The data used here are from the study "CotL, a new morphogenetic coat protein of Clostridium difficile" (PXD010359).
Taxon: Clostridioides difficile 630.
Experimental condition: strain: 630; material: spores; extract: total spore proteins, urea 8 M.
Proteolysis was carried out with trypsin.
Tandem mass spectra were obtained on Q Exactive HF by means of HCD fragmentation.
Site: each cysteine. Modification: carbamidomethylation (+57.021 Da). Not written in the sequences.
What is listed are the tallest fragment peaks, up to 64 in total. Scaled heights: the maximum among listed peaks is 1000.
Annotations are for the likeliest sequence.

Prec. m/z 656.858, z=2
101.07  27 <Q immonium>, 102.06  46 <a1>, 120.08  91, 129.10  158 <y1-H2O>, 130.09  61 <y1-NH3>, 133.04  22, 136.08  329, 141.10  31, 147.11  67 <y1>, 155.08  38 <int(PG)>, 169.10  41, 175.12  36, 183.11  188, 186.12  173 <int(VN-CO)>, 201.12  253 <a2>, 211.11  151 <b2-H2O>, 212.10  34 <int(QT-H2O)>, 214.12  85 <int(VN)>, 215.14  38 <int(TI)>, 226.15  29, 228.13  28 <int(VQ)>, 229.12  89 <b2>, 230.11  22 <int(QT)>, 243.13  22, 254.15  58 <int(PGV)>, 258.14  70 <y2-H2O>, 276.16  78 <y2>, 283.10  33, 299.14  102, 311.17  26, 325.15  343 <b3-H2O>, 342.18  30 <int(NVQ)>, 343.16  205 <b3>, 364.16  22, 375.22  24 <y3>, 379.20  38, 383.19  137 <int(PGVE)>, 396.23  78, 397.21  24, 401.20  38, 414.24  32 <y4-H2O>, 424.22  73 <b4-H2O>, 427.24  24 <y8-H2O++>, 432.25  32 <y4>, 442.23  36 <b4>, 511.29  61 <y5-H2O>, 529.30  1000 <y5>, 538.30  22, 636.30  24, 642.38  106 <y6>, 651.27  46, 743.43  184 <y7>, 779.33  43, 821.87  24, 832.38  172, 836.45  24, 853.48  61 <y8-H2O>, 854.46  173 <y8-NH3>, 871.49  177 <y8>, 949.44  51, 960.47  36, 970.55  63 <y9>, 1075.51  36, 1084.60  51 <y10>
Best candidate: EVNVQTIPGVEK - almost certain
Molecular formula: C57H97N15O20 | Monoisotopic mass: 1311.7034 Da | Intensity explained: 73% | Cleavages seen: 10 of 11 | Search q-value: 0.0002 | Taxon: Clostridioides difficile | Order not shown by the fragments: E1-V2